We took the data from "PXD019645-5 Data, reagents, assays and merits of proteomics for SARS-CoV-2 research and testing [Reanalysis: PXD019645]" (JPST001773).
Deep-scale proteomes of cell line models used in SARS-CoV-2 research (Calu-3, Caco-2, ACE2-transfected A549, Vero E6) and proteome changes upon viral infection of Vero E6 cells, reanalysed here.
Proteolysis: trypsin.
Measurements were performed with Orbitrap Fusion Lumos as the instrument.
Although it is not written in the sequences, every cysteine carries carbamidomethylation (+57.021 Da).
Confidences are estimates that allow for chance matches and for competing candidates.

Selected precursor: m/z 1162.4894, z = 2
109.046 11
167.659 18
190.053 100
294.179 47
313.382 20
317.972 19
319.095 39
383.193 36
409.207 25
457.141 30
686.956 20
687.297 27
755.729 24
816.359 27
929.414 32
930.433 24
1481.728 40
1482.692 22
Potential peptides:
  [Acetyl]-M[Oxidation]ESCYNPGLDGIIEYDDFK 90%
Mods: acetylation on the N-terminus and oxidation on M1
Molecular formula: C101H146N22O37S2
Mass error: -0.8 ppm
Share of listed intensity explained: 62%
Cleavages seen: 7 of 18
Observed mass: 2322.964 Da
Order taken from the database: S3-N6, P7-I12, I13-E14, Y15-D16, F18-K19
Ion assignments: y2 = 294.179, y3 = 409.207, y5 = 687.297, y7 = 929.414, y13 = 1481.728, b1 = 190.053, b2 = 319.095, internal PGLD = 383.193